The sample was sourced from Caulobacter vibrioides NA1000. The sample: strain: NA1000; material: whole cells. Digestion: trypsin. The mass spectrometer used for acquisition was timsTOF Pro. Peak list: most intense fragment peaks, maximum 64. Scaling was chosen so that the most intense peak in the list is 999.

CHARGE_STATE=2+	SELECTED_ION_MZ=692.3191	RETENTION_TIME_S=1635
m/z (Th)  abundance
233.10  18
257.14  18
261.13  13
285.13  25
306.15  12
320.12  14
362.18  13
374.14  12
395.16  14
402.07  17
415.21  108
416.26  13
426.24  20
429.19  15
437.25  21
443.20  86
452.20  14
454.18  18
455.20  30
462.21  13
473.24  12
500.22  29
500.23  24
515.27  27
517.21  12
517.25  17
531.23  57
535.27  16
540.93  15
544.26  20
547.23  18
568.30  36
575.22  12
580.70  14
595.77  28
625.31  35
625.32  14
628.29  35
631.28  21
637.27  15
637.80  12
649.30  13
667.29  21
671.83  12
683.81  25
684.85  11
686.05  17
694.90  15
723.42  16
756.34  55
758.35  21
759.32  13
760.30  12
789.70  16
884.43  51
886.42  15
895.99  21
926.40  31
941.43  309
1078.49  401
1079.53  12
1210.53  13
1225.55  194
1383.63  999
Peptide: SAFHGQMGMYVR (99%)
Modified residues: none; Chemical formula: C60H90N18O16S2; Monoisotopic mass: 1382.6224 Da; Protein: Probable glycine dehydrogenase (decarboxylating) subunit 2 (gcvPB, Q9A354); Protein positions: 353-364; Organism: Caulobacter vibrioides; Neutral mass: 1382.624 Da; Cleavage: one end was not made by the enzyme; Stretches of unproven order: S1-A2, Y10-R12
Peak identities:
437.25	y3
568.30	y4
625.31	y5
756.34	y6
884.43	y7
941.43	y8
1078.49	y9
1225.55	y10
306.15	b3
443.20	b4
500.23	b5
628.29	b6
759.32	b7
531.23	y9-NH3++
415.21	a4
683.81	p-NH3++
1383.63	p
454.18	int(HGQM)